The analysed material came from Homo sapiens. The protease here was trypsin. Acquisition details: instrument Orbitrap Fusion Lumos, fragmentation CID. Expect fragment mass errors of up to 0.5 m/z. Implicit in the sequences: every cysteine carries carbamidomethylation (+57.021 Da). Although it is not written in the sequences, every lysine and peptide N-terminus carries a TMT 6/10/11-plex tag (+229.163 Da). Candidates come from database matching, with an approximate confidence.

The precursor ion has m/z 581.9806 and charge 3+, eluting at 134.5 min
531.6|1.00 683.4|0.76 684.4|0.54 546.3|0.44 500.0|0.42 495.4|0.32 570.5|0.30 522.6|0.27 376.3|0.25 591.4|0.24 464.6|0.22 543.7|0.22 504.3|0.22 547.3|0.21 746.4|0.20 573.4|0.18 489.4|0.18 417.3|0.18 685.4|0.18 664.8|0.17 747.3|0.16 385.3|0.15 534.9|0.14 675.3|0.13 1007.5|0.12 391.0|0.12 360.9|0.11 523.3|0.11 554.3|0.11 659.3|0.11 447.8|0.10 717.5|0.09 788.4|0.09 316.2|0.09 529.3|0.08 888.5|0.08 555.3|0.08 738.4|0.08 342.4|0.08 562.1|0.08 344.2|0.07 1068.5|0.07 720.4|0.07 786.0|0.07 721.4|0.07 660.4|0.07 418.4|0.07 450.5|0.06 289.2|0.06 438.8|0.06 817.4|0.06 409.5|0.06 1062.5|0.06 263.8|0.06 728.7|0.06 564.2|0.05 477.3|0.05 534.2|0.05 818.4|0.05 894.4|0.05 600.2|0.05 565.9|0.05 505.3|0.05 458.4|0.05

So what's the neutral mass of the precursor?
1742.920 Da, which is the difference m/z − 1.00728 multiplied by 3.

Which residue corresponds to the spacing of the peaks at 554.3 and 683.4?
With a residue mass of 129.0, glutamate (E) matches the gap of 129.1.

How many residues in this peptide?
Its length is 13 residues.

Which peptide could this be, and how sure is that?
NPLEPFASLEQNR
ID confidence: 99%

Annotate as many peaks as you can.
[(289.2, "y2"), (417.3, "y3"), (546.3, "y4"), (659.3, "y5"), (746.4, "y6"), (817.4, "y7"), (409.5, "y7++"), (531.6, "y9++"), (344.2, "b1"), (554.3, "b3"), (683.4, "b4"), (464.6, "b6++"), (500.0, "b7++"), (543.7, "b8++"), (664.8, "b10++"), (529.3, "y4-NH3"), (1068.5, "b8-NH3"), (316.2, "a1"), (418.4, "y3 isotope"), (547.3, "y4 isotope")]

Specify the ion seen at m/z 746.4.
The peak at m/z 746.4 comes from y6, that is, the last 6 residues (SLEQNR), charge 1+.

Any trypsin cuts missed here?
There are none.

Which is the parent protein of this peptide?
Protein Jade-1 (JADE1, Q6IE81), residues 395 to 407.